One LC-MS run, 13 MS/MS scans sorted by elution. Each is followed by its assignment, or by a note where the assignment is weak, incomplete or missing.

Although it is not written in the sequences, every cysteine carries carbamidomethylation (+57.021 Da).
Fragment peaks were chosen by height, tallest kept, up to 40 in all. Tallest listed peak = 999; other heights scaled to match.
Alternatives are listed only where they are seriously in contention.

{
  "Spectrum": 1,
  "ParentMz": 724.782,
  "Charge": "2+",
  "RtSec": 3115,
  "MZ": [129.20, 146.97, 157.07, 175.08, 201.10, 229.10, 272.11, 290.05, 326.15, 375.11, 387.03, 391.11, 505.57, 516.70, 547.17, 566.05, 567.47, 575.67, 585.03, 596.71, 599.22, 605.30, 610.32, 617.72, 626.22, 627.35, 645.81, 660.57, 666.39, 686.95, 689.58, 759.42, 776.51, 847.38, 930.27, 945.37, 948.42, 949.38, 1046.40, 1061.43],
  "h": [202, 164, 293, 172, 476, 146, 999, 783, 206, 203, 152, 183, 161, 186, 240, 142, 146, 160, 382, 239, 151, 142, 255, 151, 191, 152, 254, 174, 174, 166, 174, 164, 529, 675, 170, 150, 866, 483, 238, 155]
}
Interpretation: SSDITANDSS[+79.9663]DEK, likely, 65%; else SSDITANDS[+79.9663]SDEK, long shot, 35%
Assignments for the leading candidate: 272.11 = b3-H2O, 948.42 = y9-H3PO4, 290.05 = b3, 847.38 = y8-H3PO4, 949.38 = y9-H3PO4 iso1, 157.07 = b2-H2O, 547.17 = y5-H3PO4, 1046.40 = y9, 375.11 = a4, 129.20 = y1-H2O, 391.11 = y3, 175.08 = b2, 146.97 = y1 or a2, 1061.43 = y10-H3PO4, 945.37 = y8

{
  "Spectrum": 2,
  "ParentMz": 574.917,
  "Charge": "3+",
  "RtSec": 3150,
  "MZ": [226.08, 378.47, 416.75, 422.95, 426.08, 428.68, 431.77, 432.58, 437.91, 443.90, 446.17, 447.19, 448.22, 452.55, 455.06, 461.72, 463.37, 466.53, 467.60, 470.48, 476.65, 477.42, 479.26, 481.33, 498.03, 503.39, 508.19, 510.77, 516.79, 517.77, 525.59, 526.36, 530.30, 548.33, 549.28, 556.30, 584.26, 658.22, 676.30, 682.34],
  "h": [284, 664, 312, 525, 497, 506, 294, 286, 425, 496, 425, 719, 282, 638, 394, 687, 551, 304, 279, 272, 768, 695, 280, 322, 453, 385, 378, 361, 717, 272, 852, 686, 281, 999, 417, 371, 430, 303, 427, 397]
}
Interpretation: S[+79.9663]RISSAST[+79.9663]PQTSQGR, long shot, 25%; else SRIS[+79.9663]SAST[+79.9663]PQTSQGR, long shot, 20%; else SRISS[+79.9663]AST[+79.9663]PQTSQGR, long shot, 15%; else SRISSAS[+79.9663]T[+79.9663]PQTSQGR, long shot, 15%
Assignments for the leading candidate: 548.33 = y5, 447.19 = y4, 676.30 = y6, 549.28 = y5 iso1, 682.34 = b6 or b12++, 226.08 = b2-H3PO4, 448.22 = y4 iso1, 530.30 = y5-H2O

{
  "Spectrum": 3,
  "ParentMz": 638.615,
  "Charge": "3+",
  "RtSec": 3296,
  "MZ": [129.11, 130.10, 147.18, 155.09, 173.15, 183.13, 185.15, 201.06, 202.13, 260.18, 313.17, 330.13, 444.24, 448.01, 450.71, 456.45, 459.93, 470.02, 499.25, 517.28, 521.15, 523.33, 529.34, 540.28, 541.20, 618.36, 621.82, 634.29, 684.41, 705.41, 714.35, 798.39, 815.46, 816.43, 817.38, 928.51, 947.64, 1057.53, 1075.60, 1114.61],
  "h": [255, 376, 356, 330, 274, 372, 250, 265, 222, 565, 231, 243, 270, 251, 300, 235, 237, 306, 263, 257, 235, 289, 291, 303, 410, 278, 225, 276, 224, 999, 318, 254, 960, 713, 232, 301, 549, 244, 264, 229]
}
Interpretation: EAETTS[+79.9663]TGEITTNNHTK, toss-up, 45%; else EAETT[+79.9663]STGEITTNNHTK, long shot, 25%; else EAET[+79.9663]TSTGEITTNNHTK, long shot, 20%; else EAETTST[+79.9663]GEITTNNHTK, long shot, 10%
Assignments for the leading candidate: 815.46 = y7, 541.20 = b10-H2O++, 130.10 = y1-NH3, 183.13 = b2-H2O, 147.18 = y1, 714.35 = y6, 928.51 = y8, 529.34 = y9++, 173.15 = a2, 201.06 = b2, 499.25 = y4, 129.11 = y1-H2O, 798.39 = y7-NH3, 1057.53 = y9, 330.13 = b3, 1114.61 = y10

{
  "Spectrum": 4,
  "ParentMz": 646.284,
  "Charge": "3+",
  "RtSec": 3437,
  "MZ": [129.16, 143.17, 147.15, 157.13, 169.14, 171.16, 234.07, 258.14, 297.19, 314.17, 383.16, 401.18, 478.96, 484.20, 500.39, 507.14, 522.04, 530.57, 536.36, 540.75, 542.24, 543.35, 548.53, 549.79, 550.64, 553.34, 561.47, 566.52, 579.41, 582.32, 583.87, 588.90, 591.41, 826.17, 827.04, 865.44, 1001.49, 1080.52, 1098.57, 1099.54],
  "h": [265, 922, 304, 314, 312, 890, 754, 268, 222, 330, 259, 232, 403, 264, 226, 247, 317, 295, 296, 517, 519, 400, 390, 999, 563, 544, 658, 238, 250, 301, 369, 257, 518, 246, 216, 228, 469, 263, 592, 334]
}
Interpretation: AVS[+79.9663]PTDSTPPSTHTEDSK, toss-up, 40%; else AVSPTDST[+79.9663]PPSTHTEDSK, long shot, 35%; else AVSPT[+79.9663]DSTPPSTHTEDSK, long shot, 10%
Assignments for the leading candidate: 549.79 = y10++, 143.17 = a2, 171.16 = b2, 234.07 = y2, 1098.57 = y10, 553.34 = b6-H3PO4, 1001.49 = y9, 1099.54 = y10 iso1, 147.15 = y1, 536.36 = b5, 129.16 = y1-H2O, 1080.52 = y10-H2O, 579.41 = y5

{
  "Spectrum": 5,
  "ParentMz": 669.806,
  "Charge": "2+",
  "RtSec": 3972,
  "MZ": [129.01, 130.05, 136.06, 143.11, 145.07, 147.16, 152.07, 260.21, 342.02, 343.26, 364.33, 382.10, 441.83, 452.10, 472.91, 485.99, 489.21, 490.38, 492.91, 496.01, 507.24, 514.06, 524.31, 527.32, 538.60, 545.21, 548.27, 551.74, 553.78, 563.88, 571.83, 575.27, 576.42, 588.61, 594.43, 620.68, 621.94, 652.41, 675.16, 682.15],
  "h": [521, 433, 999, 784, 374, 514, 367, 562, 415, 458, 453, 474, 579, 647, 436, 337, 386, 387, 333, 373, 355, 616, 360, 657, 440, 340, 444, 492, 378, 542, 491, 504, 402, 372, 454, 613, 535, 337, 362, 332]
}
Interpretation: AVTS[+79.9663]PEGQNDLK, likely, 75%; else AVT[+79.9663]SPEGQNDLK, long shot, 10%
Assignments for the leading candidate: 143.11 = a2, 620.68 = precursor-H3PO4++, 260.21 = y2, 147.16 = y1, 489.21 = y4

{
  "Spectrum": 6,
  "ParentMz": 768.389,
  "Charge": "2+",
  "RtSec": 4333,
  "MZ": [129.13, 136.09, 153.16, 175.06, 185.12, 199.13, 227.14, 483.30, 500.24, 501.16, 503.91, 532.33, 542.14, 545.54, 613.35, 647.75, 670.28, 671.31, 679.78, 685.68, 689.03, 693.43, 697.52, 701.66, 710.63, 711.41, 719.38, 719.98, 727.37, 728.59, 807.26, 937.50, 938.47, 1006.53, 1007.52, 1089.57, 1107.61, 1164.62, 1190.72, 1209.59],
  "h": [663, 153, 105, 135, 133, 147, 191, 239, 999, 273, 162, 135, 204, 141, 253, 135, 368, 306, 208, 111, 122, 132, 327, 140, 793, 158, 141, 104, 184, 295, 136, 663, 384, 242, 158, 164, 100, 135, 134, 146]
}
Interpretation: KTTTS[+79.9663]PINIPGGNR, very likely, 90%
Theoretical neutral mass: 1534.7505 Da; Matched intensity: 39%
Assignments: 500.24 = y5, 937.50 = y9, 938.47 = y9 iso1, 613.35 = y6, 1006.53 = y10-H3PO4, 483.30 = y5-NH3, 727.37 = y7, 503.91 = y10-H3PO4++, 1007.52 = y10-H3PO4 iso1, 719.38 = precursor-H3PO4++, 175.06 = y1, 1190.72 = b11, 1107.61 = y11-H3PO4

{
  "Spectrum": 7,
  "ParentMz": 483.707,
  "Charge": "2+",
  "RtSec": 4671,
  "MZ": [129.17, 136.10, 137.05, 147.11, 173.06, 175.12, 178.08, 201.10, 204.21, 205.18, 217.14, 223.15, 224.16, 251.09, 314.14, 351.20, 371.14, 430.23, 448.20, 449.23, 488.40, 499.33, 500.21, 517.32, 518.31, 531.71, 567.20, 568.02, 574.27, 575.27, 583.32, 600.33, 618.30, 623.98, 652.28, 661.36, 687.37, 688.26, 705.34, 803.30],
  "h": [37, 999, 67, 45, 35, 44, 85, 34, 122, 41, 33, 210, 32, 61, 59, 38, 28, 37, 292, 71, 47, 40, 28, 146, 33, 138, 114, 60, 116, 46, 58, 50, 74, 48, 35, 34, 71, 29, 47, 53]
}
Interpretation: YSTS[+79.9663]PFGK, very likely, 95%; else YST[+79.9663]SPFGK, long shot, 5%
Theoretical neutral mass: 965.3896 Da; Matched intensity: 34%
Assignments for the leading candidate: 448.20 = y4, 223.15 = a2, 517.32 = y5-H3PO4, 204.21 = y2, 618.30 = y6-H3PO4, 449.23 = y4 iso1, 251.09 = b2, 803.30 = y7, 705.34 = y7-H3PO4, 147.11 = y1, 351.20 = y3, 129.17 = y1-H2O, 430.23 = y4-H2O

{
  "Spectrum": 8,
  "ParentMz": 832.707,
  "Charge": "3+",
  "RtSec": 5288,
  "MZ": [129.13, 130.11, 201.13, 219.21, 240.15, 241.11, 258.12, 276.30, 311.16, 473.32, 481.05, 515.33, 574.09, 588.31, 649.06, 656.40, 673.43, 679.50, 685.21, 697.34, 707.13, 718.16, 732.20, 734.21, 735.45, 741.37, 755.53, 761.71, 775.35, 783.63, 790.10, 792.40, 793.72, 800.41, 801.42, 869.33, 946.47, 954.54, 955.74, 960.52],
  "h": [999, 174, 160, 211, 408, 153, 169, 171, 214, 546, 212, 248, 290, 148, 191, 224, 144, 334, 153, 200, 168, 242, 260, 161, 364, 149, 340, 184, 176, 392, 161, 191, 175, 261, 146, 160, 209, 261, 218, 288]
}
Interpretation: VFKNDESPST[+79.9663]PSS[+79.9663]PKFDQGLR, toss-up, 55%; else VFKNDESPS[+79.9663]TPSS[+79.9663]PKFDQGLR, long shot, 20%; else VFKNDES[+79.9663]PSTPSS[+79.9663]PKFDQGLR, long shot, 15%
Assignments for the leading candidate: 473.32 = y4, 735.45 = y6, 960.52 = y8, 800.41 = precursor-H3PO4+++, 515.33 = y9-H3PO4++, 656.40 = y11++, 481.05 = y8++, 219.21 = a2, 792.40 = a7, 790.10 = y14-H3PO4++ or y13++, 685.21 = b12++, 741.37 = y13-H3PO4++, 588.31 = y5

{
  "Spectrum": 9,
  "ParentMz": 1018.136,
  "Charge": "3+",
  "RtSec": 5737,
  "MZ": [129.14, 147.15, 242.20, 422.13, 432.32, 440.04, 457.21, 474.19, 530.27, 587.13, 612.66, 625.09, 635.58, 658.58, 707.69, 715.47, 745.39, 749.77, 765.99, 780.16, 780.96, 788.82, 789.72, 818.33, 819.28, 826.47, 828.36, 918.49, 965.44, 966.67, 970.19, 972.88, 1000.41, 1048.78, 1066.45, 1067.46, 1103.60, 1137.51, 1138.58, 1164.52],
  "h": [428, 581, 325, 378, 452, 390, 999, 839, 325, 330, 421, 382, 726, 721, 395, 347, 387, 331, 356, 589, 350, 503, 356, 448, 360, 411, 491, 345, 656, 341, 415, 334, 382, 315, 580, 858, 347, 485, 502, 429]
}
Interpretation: KGSSNPPSASSSNNNFLQATFSNGAS[+79.9663]TATK, long shot, 35%; else KGSSNPPSASSSNNNFLQATFS[+79.9663]NGASTATK, long shot, 25%; else KGSSNPPSASSSNNNFLQATFSNGAST[+79.9663]ATK, long shot, 20%; else KGSSNPPSASSSNNNFLQATFSNGASTAT[+79.9663]K, long shot, 10%
Assignments for the leading candidate: 457.21 = b10++ or b5-NH3, 474.19 = b5, 658.58 = b14++ or y6, 965.44 = y10-H3PO4, 147.15 = y1, 1066.45 = y11-H3PO4, 788.82 = b16++, 1137.51 = y12-H3PO4, 818.33 = y9-H3PO4, 1164.52 = y11, 129.14 = y1-H2O, 826.47 = b9, 1000.41 = b11, 715.47 = y7 or b15++, 587.13 = y5

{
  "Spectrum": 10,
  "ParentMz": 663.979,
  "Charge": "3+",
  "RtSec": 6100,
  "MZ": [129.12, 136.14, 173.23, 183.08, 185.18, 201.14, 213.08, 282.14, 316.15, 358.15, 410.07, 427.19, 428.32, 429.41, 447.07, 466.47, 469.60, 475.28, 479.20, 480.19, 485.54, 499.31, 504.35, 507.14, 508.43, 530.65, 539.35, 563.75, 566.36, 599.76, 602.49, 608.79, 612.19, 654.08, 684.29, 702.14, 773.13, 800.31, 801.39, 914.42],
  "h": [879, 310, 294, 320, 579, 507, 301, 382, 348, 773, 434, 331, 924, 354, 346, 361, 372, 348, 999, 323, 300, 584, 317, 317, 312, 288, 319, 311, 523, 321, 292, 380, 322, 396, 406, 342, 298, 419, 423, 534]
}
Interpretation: LSDIKLEDFETSSS[+79.9663]PNK, very likely, 85%; else LSDIKLEDFETSS[+79.9663]SPNK, long shot, 10%
Theoretical neutral mass: 1988.8980 Da; Matched intensity: 30%
Assignments for the leading candidate: 129.12 = y1-H2O, 358.15 = y3, 914.42 = b8, 201.14 = b2, 800.31 = y7, 316.15 = b3, 427.19 = y4-H3PO4, 612.19 = y5, 183.08 = b2-H2O, 773.13 = y13-NH3++, 173.23 = a2

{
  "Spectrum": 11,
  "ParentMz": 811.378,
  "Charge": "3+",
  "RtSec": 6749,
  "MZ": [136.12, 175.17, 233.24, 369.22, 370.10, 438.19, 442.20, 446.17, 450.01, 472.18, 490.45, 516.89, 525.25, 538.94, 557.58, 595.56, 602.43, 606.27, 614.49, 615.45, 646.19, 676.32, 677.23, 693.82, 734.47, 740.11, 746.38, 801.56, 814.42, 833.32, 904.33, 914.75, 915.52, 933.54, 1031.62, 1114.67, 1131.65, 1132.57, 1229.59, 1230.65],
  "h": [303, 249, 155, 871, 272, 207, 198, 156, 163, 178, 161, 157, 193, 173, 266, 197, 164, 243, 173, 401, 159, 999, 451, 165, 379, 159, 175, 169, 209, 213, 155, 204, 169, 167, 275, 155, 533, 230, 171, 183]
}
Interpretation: GDNSSENEVSAIPTTSS[+79.9663]PPLPPR, toss-up, 60%; else GDNSSENEVSAIPTTS[+79.9663]SPPLPPR, long shot, 15%; else GDNSSENEVSAIPTT[+79.9663]SSPPLPPR, long shot, 10%
Assignments for the leading candidate: 676.32 = y6, 369.22 = y3, 1131.65 = y11-H3PO4, 677.23 = y6 iso1, 615.45 = y11++, 1031.62 = y9, 370.10 = y3 iso1, 175.17 = y1, 606.27 = y11-H2O++, 1132.57 = y10, 833.32 = b8, 1229.59 = y11, 933.54 = y9-H3PO4, 602.43 = b12++

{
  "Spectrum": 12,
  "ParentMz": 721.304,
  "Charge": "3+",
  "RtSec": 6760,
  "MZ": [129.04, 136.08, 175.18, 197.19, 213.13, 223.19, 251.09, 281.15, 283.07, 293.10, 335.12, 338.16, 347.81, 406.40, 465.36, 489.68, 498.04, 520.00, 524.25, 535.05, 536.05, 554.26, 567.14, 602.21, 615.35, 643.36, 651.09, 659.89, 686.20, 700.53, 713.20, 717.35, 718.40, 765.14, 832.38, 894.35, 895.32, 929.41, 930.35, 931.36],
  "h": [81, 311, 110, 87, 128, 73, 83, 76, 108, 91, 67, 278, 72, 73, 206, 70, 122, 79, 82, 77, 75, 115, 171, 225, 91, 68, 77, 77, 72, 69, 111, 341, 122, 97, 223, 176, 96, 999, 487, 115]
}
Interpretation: SYS[+79.9663]PNAYEIQPDYSEYR, very likely, 95%
Theoretical neutral mass: 2160.8677 Da; Matched intensity: 63%
Assignments: 929.41 = y7, 930.35 = y7 iso1, 717.35 = y5, 136.08 = Y immonium, 338.16 = y2, 602.21 = b6-H3PO4, 832.38 = y6, 465.36 = y7++, 894.35 = b8-H3PO4, 718.40 = y5 iso1, 554.26 = y4, 175.18 = y1, 895.32 = b8-H3PO4 iso1, 251.09 = b2, 223.19 = a2

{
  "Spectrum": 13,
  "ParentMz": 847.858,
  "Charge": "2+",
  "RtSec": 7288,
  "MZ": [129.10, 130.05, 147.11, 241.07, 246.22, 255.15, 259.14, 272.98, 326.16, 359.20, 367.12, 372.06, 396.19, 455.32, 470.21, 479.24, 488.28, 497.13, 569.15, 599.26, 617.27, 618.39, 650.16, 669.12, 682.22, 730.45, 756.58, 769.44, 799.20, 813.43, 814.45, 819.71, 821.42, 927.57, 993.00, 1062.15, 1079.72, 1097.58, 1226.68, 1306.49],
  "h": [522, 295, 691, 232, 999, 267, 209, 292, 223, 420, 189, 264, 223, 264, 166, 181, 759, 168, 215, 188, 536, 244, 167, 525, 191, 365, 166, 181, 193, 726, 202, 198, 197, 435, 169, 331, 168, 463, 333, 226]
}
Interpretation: GSQES[+79.9663]TNT[+79.9663]LEEIVK, toss-up, 60%; else GSQES[+79.9663]T[+79.9663]NTLEEIVK, long shot, 25%; else GS[+79.9663]QESTNT[+79.9663]LEEIVK, long shot, 5%
Assignments for the leading candidate: 246.22 = y2, 488.28 = y4, 813.43 = y7-H3PO4, 147.11 = y1, 617.27 = y5, 129.10 = y1-H2O, 927.57 = y8-H3PO4, 359.20 = y3, 730.45 = y6, 272.98 = b3, 255.15 = b3-H2O, 618.39 = y5 iso1, 569.15 = b5, 814.45 = y7-H3PO4 iso1, 799.20 = precursor-H3PO4++, 599.26 = y5-H2O, 470.21 = y4-H2O

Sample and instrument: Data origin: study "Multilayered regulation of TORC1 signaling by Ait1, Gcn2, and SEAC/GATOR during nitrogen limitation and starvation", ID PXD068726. In terms of species, the sample is from Saccharomyces cerevisiae. Proteins were proteolysed with trypsin. Acquisition was done on Orbitrap Fusion Lumos. The fragment scans are low resolution (about ±0.5 m/z).